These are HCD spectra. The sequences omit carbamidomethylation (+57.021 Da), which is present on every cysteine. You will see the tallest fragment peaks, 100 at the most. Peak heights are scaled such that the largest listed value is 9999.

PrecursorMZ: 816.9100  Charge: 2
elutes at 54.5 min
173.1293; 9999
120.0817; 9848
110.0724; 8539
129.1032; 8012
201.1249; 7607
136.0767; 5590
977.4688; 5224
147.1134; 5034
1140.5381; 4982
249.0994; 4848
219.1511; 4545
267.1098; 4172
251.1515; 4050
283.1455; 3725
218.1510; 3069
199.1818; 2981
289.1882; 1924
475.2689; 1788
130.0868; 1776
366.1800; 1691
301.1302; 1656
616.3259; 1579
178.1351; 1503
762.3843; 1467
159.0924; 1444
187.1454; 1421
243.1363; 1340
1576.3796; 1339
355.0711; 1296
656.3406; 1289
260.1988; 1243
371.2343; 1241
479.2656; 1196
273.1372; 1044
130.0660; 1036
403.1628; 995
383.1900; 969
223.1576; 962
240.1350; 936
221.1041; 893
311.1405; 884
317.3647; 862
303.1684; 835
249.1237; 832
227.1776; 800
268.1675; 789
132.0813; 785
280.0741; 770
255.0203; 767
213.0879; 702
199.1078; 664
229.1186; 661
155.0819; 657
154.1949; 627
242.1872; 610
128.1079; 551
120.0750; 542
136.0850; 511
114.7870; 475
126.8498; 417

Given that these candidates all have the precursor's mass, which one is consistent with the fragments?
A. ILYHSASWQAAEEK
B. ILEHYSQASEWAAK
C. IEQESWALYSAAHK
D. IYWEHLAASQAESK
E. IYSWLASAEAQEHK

Answer: B

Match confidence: very strong, 99%
Peak assignments: {"H immonium": 110.0724, "y1-H2O+": 129.1032, "y1-NH3+": 130.0868, "Y immonium": 136.0767, "y1+": 147.1134, "W immonium": 159.0924, "a2+": 199.1818, "y2-NH3+": 201.1249, "y2+": 218.1510, "b2+": 227.1776, "y3+": 289.1882, "internal SEW": 403.1628, "y4+": 475.2689, "b5+": 656.3406, "y7+": 762.3843, "y9+": 977.4688, "y10+": 1140.5381}